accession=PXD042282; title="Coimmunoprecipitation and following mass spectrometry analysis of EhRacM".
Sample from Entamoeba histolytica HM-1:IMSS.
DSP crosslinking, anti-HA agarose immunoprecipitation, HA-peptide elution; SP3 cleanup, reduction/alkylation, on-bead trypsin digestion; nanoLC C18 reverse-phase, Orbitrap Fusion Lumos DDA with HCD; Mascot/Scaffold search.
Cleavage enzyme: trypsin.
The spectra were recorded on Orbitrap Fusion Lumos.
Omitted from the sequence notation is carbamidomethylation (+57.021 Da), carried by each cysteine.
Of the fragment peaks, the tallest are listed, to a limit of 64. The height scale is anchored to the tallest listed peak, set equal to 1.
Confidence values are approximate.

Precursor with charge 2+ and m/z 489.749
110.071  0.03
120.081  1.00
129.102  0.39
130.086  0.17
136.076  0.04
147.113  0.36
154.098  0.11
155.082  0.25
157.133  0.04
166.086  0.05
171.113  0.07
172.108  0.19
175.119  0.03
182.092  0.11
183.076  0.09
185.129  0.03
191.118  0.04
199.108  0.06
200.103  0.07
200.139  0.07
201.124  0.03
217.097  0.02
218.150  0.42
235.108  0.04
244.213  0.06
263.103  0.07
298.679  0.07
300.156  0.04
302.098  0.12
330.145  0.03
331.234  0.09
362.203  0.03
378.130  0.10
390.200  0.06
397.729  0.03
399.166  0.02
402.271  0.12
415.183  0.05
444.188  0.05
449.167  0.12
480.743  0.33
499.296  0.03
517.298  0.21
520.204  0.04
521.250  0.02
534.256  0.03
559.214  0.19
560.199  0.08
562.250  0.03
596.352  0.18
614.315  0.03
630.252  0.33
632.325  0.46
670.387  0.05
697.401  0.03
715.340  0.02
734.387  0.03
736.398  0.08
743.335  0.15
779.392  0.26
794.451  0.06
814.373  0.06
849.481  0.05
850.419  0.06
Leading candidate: QAFDDAIAK (confidence 0.99)
Modified residues: none; Calculated mass: 977.4818 Da; Share of listed intensity explained: 79%; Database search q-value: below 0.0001; Source protein: 14-3-3 protein 1 (EHI_025360, P42648); Precursor neutral mass: 977.483 Da
Ions assigned: y1 = 147.113; y2 = 218.150; y3 = 331.234; y4 = 402.271; y5 = 517.298; y6 = 632.325; y7 = 779.392; y7²⁺ = 390.200; b2 = 200.103; y1-H2O = 129.102; y1-NH3 = 130.086; y2-H2O = 200.139; y2-NH3 = 201.124; y6-H2O = 614.315; b2-H2O = 182.092; b2-NH3 = 183.076; b3-NH3 = 330.145; b4-H2O = 444.188; b5-H2O = 559.214; b5-NH3 = 560.199; b6-H2O = 630.252; b7-H2O = 743.335; b8-H2O = 814.373; a2 = 172.108; precursor-H2O²⁺ = 480.743; internal-AI-CO = 157.133; internal-AI = 185.129; internal-FD-CO = 235.108; internal-FD = 263.103; internal-DAI = 300.156; internal-DDA = 302.098; internal-FDD = 378.130; internal-DDAI = 415.183; internal-AFDD = 449.167; immonium F = 120.081